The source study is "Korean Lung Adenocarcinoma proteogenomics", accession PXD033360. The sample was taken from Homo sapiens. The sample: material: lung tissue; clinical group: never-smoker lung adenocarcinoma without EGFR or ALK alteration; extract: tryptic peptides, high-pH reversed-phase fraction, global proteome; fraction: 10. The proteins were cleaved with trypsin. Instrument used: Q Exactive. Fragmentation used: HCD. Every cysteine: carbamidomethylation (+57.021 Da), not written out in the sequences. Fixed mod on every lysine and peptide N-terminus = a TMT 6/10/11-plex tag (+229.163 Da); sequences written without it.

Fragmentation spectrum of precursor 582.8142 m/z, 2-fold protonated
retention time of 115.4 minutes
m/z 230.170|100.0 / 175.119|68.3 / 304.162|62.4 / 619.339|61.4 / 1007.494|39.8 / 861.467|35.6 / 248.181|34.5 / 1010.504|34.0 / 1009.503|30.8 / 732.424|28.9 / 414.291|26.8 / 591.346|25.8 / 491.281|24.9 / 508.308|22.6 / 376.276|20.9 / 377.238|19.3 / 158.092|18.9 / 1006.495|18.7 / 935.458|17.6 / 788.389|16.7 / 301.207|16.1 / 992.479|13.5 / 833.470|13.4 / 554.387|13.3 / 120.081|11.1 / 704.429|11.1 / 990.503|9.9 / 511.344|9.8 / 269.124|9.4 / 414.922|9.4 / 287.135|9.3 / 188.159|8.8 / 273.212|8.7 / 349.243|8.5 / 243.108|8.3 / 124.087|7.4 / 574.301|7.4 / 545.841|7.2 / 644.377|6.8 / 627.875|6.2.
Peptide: FNQLEER
Probability: 99%
Chemical formula: C48[13C]4H82N13[15N]O16; Calculated mass: 1163.6138 Da; Error: +0.1 ppm; Bond coverage: 6 of 6; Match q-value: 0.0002; Protein: Collectin-12 (COLEC12, Q5KU26); Protein's organism: Homo sapiens; Measured neutral mass: 1163.614 Da
Identified fragments:
| m/z | ion |
|---|---|
| 230.170 | tag ion |
| 175.119 | y1 |
| 304.162 | y2 |
| 619.339 | b3 |
| 861.467 | b5 |
| 732.424 | b4 |
| 591.346 | a3 |
| 491.281 | b2 |
| 377.238 | b1 |
| 158.092 | y1-NH3 |
| 788.389 | y6 |
| 833.470 | a5 |
| 120.081 | immonium F |
| 704.429 | a4 |
| 990.503 | b6 |
| 287.135 | y2-NH3 |
| 349.243 | a1 |
| 243.108 | internal NQ |
| 574.301 | parent-NH3(2+) |